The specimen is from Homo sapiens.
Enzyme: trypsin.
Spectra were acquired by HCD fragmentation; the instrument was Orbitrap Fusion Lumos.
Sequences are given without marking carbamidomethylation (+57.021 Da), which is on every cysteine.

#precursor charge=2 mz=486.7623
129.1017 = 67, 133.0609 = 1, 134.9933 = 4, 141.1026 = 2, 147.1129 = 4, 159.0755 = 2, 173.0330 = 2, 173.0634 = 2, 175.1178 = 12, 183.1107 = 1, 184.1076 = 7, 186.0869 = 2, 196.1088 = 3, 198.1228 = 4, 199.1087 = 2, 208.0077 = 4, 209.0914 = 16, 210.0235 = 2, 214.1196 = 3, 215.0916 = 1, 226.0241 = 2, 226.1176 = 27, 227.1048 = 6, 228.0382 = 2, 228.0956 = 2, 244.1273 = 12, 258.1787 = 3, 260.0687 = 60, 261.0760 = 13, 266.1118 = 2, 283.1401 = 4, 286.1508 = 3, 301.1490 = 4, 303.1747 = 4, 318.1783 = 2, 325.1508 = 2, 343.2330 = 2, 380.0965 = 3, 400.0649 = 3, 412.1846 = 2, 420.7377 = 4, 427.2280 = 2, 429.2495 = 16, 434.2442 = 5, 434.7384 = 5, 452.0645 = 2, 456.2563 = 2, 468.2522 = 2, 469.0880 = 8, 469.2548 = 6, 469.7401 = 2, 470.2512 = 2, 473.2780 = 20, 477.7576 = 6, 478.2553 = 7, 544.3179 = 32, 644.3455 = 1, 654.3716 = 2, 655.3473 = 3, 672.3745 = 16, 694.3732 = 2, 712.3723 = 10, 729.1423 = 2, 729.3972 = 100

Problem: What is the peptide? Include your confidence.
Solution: DKGQAGLQR (99%)

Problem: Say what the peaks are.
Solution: 175.1178 is y1; 303.1747 is y2; 473.2780 is y4; 544.3179 is y5; 672.3745 is y6; 729.3972 is y7; 429.2495 is y8 2+; 244.1273 is b2; 301.1490 is b3; 286.1508 is y2-NH3; 456.2563 is y4-NH3; 655.3473 is y6-NH3; 712.3723 is y7-NH3; 420.7377 is y8-NH3 2+; 226.1176 is b2-H2O; 227.1048 is b2-NH3; 283.1401 is b3-H2O; 412.1846 is b4-NH3; 477.7576 is p-H2O 2+; 478.2553 is p-NH3 2+; 186.0869 is internal GQ

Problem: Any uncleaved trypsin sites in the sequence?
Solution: Missed cleavage count: 1; located after K2.

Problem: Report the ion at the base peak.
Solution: m/z 729.3972, ion y7, the last 7 residues (GQAGLQR), charge 1+.

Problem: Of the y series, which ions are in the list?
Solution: y1, y2, y4, y5, y6, y7 and y8.